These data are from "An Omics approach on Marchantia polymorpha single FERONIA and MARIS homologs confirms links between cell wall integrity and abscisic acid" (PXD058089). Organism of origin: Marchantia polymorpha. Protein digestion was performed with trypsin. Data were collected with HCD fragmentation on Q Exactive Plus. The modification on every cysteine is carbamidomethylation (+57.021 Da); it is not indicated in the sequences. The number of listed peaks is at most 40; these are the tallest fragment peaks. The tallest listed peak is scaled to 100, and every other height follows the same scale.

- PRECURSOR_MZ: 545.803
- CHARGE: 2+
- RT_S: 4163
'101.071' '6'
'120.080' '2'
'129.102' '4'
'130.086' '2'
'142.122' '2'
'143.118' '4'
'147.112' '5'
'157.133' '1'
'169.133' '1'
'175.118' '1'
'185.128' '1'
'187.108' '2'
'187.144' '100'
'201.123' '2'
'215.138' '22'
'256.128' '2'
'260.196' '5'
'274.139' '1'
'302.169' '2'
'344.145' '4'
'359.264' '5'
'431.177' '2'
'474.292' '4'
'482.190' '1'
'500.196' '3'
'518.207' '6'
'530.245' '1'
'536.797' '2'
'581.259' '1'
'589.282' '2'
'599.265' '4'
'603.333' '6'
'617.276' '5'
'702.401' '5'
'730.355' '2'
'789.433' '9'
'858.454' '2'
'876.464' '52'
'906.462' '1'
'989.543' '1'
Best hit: TLSSVEDVLK, probability 99%
Monoisotopic mass: 1089.5918 Da
Bonds covered: 9 of 9
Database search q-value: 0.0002
Order not shown by the fragments: none
Labelled peaks: 187.14 a2; 876.46 y8; 215.14 b2; 789.43 y7; 603.33 y5; 147.11 y1; 260.20 y2; 702.40 y6; 359.26 y3; 474.29 y4; 129.10 y1-H2O; 344.15 internal VED; 130.09 y1-NH3; 858.45 y8-H2O; 256.13 internal SSV-H2O; 302.17 b3; 431.18 internal SVED; 187.11 internal SV; 201.12 internal LS; 536.80 precursor-H2O^2; 274.14 internal SSV; 989.54 y9